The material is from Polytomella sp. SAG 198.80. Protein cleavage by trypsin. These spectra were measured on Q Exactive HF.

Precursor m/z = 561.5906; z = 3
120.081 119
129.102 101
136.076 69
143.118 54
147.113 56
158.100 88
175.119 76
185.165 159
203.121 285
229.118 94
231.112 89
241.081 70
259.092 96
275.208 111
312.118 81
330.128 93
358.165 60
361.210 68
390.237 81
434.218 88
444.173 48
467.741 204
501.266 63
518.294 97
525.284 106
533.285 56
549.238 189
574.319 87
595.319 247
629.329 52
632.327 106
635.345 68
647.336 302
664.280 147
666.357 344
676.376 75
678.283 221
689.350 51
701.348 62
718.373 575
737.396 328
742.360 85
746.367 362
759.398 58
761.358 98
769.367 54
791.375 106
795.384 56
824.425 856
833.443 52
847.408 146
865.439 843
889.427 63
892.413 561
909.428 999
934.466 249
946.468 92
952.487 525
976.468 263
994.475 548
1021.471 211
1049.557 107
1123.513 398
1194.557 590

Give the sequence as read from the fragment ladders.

The neutral mass calculated from the precursor m/z 561.5906 and charge 3+ is 1681.750 Da.

Series: y; read from: C-terminus; start: water plus a proton (19.018):
y1 147.113: +128.095 = K
y2 275.208: +128.095 = K
y3 390.237: +115.029 = D
y4 518.294: +128.057 = Q
y5 647.336: +129.042 = E
y6 718.373: +71.037 = A
y7 865.439: +147.066 = F
y8 994.475: +129.036 = E
y9 1123.513: +129.038 = E
y10 1194.557: +71.044 = A
From the last y ion up to MH+: 488.20 = a gap of unknown composition

These steps get as far as {488.20}AEEFAEQDKK, leaving the gaps open.

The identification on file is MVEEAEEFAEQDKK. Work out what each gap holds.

488.20: MVEE, 488.194 by calculation
The whole peptide comes to 1681.751 Da, against 1681.750 measured.

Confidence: 99%
Ion assignments:
120.081  F immonium
129.102  y1-H2O
147.113  y1
203.121  a2
231.112  b2
275.208  y2
312.118  int EEA-H2O
330.128  int EEA
390.237  y3
444.173  int AEQD
501.266  y4-NH3
518.294  y4
629.329  y5-H2O
647.336  y5
701.348  y6-NH3
718.373  y6
865.439  y7
976.468  y8-H2O
994.475  y8
1123.513  y9
1194.557  y10